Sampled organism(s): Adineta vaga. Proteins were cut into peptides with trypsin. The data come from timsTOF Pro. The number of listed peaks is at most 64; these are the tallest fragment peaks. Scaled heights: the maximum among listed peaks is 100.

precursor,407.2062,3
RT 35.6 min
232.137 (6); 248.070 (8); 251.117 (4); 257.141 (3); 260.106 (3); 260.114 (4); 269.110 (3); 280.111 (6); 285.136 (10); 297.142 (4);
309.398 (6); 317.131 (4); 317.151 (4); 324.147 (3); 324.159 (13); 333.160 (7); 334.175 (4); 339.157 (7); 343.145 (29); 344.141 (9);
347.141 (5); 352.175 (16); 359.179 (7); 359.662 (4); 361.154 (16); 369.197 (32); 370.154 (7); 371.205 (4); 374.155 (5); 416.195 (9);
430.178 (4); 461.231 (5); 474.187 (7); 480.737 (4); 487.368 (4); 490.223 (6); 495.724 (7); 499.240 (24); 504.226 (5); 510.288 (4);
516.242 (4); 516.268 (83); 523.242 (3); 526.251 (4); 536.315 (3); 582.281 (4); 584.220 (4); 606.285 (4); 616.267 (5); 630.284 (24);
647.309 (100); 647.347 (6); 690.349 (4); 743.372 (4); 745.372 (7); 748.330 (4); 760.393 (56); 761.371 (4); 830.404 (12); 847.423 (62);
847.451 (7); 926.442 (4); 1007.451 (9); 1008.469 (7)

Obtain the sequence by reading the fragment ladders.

Since the precursor at m/z 407.2062 has charge 3+, its neutral mass is 1218.597 Da.

With water plus a proton (19.018) as the starting point, the y ladder from the C-terminus reads:
y2 232.137: +213.119 = a gap, perhaps G + R, or N + V
y3 369.197: +137.060 = H
y4 516.268: +147.071 = F
y5 647.309: +131.041 = M
y6 760.393: +113.084 = L/I
y7 847.423: +87.030 = S
y8 1007.451: +160.028 = C(+57.02)
Subtract the last y ion from the whole peptide (MH+): 212.15 = a gap, perhaps L/I + V

So far the sequence reads {212.15}C(+57.02)SLMFH{213.119}, with masses in place of the unread parts. Mass does not tell L from I, so L stands for either.

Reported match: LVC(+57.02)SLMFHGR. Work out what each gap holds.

Gap 212.15 -> LV (212.152)
Gap 213.119 -> GR (213.123)
Whole peptide: calculated 1218.600 Da, measured 1218.597.

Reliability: near certain
Ion assignments:
232.14 y2
369.20 y3
516.27 y4
647.31 y5
324.16 y5^2
760.39 y6
847.42 y7
1007.45 y8
504.23 y8^2
523.24 b9^2
352.18 y3-NH3
499.24 y4-NH3
630.28 y5-NH3
743.37 y6-NH3
830.40 y7-NH3
495.72 y8-NH3^2
248.07 internal-C(+57.02)S
257.14 internal-FH-CO
260.11 internal-VC(+57.02)
285.14 internal-FH
343.15 internal-C(+57.02)SL-H2O
361.15 internal-C(+57.02)SL